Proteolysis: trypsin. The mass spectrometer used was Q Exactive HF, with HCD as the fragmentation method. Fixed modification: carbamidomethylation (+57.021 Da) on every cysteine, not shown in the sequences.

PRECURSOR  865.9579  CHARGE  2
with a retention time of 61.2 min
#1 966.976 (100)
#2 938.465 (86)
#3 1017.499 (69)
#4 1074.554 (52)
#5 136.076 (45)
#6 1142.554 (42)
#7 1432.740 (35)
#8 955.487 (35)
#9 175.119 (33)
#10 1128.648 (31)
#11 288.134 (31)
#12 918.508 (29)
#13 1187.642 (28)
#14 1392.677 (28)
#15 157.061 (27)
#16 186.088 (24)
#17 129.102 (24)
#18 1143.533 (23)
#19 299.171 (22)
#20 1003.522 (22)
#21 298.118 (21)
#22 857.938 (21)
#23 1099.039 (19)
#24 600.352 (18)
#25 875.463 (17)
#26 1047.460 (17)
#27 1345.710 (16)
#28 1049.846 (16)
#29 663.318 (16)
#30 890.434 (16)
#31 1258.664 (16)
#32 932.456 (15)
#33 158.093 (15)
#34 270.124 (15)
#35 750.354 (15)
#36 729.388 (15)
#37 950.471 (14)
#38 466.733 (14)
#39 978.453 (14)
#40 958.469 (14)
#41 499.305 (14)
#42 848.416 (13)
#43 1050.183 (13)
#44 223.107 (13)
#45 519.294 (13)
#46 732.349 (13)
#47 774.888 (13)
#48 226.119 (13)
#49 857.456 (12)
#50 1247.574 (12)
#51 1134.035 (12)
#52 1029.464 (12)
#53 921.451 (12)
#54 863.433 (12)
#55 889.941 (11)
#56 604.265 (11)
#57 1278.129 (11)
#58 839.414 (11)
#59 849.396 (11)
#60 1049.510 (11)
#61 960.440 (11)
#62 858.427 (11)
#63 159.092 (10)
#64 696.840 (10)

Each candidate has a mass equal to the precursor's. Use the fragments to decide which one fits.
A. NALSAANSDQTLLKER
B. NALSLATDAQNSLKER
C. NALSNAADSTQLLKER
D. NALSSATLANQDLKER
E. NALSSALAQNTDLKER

It is E, NALSSALAQNTDLKER. Matching the b and y ions to the spectrum gives 5 for A, 5 for B, 5 for C, 7 for D and 9 for E.

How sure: near certain, 99%
Matched peaks: 1074.55 -> y9, 1432.74 -> y13, 175.12 -> y1, 1187.64 -> y10, 186.09 -> b2, 299.17 -> b3, 1003.52 -> y8, 875.46 -> y7, 1345.71 -> y12, 158.09 -> a2, 858.43 -> y7-NH3